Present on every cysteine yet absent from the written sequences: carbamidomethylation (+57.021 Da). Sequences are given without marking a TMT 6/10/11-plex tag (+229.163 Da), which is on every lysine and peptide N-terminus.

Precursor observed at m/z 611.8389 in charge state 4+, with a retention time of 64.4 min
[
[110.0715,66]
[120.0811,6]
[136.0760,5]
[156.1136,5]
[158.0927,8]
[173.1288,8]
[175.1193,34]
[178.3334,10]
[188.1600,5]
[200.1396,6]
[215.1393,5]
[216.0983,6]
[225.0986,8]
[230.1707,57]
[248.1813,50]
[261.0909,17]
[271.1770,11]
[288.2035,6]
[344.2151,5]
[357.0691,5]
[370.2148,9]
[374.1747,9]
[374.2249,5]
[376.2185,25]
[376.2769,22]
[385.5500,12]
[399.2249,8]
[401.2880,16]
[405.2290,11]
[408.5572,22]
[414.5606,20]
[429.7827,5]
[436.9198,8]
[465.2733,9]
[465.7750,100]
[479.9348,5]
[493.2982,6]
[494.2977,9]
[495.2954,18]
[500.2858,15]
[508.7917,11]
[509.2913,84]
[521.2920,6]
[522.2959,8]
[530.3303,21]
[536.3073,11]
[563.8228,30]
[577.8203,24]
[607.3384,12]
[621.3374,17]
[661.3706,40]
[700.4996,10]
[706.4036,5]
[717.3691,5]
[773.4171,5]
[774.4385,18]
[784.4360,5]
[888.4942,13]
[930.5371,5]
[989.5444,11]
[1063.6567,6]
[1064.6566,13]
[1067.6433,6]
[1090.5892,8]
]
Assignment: NNKDSHSLTTNIMEILR, 99%
Modified residues: only the fixed ones
Error: +0.2 ppm
Protein: Fibrinogen alpha chain (FGA, P02671)
Protein positions: 98-114
Protein's organism: Homo sapiens
Residues the ladder does not order: N2-D4, N11-I12
Peak annotations: 465.7750 is b4^2+, 509.2913 is b5^2+, 110.0715 is imm. H, 230.1707 is cleaved tag, 661.3706 is y5, 175.1193 is y1, 577.8203 is b6^2+, 530.3303 is y4, 414.5606 is b7^3+, 261.0909 is int ME, 621.3374 is b7^2+, 401.2880 is y3, 500.2858 is b5-H2O^2+, 888.4942 is y7, 385.5500 is b6^3+, 607.3384 is precursor-H2O^4+, 989.5444 is y8, 271.1770 is y2-NH3, 374.1747 is int IME, 1090.5892 is y9, 158.0927 is y1-NH3, 225.0986 is int SH, 288.2035 is y2, 216.0983 is int TN, 930.5371 is b4, 215.1393 is int LT, 344.2151 is b1

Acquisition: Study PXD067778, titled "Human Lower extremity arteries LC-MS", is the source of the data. The sample was sourced from Homo sapiens. Cleavage enzyme: trypsin. Which instrument and fragmentation? TripleTOF 5600 and HCD.